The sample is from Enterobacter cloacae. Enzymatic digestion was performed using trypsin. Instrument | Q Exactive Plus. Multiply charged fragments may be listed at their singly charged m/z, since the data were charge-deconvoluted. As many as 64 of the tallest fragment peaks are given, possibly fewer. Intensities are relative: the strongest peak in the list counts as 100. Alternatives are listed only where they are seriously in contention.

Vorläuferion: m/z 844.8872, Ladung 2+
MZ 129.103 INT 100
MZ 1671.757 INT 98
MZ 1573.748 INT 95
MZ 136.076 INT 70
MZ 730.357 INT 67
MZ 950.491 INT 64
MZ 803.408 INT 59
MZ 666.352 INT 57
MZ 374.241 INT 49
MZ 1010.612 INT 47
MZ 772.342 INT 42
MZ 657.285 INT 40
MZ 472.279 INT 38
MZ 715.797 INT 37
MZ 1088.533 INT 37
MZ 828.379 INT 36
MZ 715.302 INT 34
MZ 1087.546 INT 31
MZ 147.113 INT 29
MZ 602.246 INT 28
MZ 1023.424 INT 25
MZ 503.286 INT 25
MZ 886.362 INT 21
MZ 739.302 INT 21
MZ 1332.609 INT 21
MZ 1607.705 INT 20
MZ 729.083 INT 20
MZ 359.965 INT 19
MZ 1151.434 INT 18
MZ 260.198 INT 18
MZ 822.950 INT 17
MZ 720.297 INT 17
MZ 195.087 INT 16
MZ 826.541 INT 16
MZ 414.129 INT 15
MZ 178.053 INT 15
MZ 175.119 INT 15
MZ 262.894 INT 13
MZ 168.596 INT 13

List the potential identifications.
DNKEDHFHYEGGIK, probability 99%

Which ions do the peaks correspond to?
y1-H2O+ = 129.103, Imm-Y = 136.076, y1+ = 147.113, y2+ = 260.198, y4+ = 374.241, y5+ = 503.286, b5+ = 602.246, y6+ = 666.352, b12++ = 715.302, b12++ 13C = 715.797, y12++ = 730.357, b6+ = 739.302, y7+ = 803.408, b7+ = 886.362, y8+ = 950.491, b8+ = 1023.424, y9+ = 1087.546, y13+ = 1573.748

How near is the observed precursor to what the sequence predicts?
Calc. m/z 844.8868, error +0.5 ppm.

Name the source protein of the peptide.
DNA gyrase subunit B (gyrB, A0A4Q2E7T0), residues 210 to 223 (other genes whose proteins hold it: 1).

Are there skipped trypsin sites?
Missed sites: 1, after K3.

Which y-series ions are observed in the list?
y1, y2, y4, y5, y6, y7, y8, y9, y12 and y13.